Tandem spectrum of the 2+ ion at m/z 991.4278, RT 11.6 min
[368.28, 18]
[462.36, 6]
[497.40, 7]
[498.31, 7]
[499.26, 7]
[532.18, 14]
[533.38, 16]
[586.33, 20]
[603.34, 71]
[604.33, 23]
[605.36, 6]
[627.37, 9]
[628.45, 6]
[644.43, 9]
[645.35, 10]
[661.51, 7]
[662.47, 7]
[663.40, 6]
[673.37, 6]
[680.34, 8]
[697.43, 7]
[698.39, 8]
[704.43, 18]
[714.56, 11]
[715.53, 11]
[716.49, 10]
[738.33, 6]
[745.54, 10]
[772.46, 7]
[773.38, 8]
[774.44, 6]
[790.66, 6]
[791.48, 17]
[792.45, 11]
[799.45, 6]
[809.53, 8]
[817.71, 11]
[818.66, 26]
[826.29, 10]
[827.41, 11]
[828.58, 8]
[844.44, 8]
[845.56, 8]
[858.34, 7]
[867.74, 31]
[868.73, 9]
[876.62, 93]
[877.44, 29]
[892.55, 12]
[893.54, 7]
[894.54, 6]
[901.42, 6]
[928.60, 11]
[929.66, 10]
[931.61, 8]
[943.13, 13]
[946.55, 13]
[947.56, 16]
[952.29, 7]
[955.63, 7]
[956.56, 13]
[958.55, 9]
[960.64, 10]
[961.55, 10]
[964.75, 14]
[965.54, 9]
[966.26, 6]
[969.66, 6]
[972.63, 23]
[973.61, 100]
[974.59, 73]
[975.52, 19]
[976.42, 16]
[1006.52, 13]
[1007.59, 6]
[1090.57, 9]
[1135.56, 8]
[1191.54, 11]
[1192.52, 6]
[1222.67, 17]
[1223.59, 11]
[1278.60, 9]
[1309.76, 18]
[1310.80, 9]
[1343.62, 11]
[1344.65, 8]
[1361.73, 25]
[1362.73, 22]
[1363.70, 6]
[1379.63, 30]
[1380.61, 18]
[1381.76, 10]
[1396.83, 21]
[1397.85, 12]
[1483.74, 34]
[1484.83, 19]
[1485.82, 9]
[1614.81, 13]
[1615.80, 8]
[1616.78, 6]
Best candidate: TEHMSSSSENTSTPSSNAK
Estimated probability: 99%
Elemental formula: C76H124N24O36S | Theoretical neutral mass: 1980.8331 Da | Mass error: +4.0 ppm | Share of listed intensity explained: 42% | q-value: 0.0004 | Source protein: Adenomatous polyposis coli protein (APC, P25054) | Protein's organism: Homo sapiens | Neutral mass: 1980.841 Da
Ions assigned: {"b3": 368.28, "b4": 499.26, "b5": 586.33, "y6": 603.34, "y6 iso1": 604.33, "a6": 645.35, "b6": 673.37, "y7": 704.43, "y8": 791.48, "y8 iso1": 792.45, "y17-H2O^2": 867.74, "y17^2": 876.62, "y9": 892.55, "y9 iso1": 893.54, "y10": 1006.52, "y10 iso1": 1007.59, "b10": 1090.57, "y11": 1135.56, "b11": 1191.54, "b11 iso1": 1192.52, "y12": 1222.67, "y12 iso1": 1223.59, "b12": 1278.60, "y13": 1309.76, "y13 iso1": 1310.80, "b13": 1379.63, "b13 iso1": 1380.61, "y14": 1396.83, "y14 iso1": 1397.85, "y15": 1483.74, "y15 iso1": 1484.83, "y16": 1614.81, "y16 iso1": 1615.80}

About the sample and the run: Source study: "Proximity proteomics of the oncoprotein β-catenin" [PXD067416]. The biological material was derived from Homo sapiens. Digested with trypsin. Instrument = LTQ Orbitrap Velos; fragmentation = CID. Fragments were measured at unit resolution, so match them within 0.5 m/z.